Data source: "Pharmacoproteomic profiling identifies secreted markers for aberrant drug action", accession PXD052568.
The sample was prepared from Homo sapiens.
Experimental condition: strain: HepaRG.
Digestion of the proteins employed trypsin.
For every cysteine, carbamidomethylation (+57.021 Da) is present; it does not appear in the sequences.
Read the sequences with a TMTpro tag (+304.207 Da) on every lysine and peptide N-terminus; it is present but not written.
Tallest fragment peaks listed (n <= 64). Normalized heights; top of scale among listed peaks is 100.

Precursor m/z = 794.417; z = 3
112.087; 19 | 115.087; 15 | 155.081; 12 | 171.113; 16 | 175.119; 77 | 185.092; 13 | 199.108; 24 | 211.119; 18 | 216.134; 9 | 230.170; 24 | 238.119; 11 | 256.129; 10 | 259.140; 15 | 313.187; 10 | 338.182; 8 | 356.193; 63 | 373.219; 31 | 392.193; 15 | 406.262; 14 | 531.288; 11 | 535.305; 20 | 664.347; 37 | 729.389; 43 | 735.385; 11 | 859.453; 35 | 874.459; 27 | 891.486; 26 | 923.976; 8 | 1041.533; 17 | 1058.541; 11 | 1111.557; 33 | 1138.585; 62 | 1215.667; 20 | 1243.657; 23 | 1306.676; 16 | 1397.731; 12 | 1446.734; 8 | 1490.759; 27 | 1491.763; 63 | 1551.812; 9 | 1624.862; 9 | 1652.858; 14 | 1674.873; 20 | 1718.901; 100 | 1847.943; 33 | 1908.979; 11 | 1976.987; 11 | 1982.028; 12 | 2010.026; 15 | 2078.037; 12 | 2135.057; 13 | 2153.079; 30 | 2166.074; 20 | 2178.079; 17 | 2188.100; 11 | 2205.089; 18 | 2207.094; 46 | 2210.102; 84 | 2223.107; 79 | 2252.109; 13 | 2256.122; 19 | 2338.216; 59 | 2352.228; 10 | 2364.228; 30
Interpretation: TEEARPSPAPGPGTPTGTPTR (high)
Theoretical neutral mass: 2380.2307 Da
Intensity explained: 46%
Cleavages seen: 14 of 20
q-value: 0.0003
Species: Homo sapiens
Neutral mass: 2380.229 Da
Stretches of unproven order: P6-S7, P8-A9, P12-G13, P15-T16, G17-T18, P19-T20
Labelled peaks: 112.087 (immonium R-NH3), 155.081 (int PG), 171.113 (int TP-CO), 175.119 (y1), 185.092 (int PS), 199.108 (int TP), 238.119 (int SPA-H2O), 256.129 (int SPA), 259.140 (y2-NH3), 356.193 (y3-NH3), 373.219 (y3), 406.262 (b1), 531.288 (y5), 535.305 (b2), 664.347 (b3), 729.389 (y7), 735.385 (b4), 859.453 (y18(2+)), 874.459 (b5-NH3), 891.486 (b5), 923.976 (y19(2+)), 1041.533 (y11), 1058.541 (b7-NH3), 1138.585 (y12), 1215.667 (a9), 1243.657 (b9), 1306.676 (y14), 1397.731 (b11), 1490.759 (y16), 1551.812 (b13), 1624.862 (a14), 1652.858 (b14)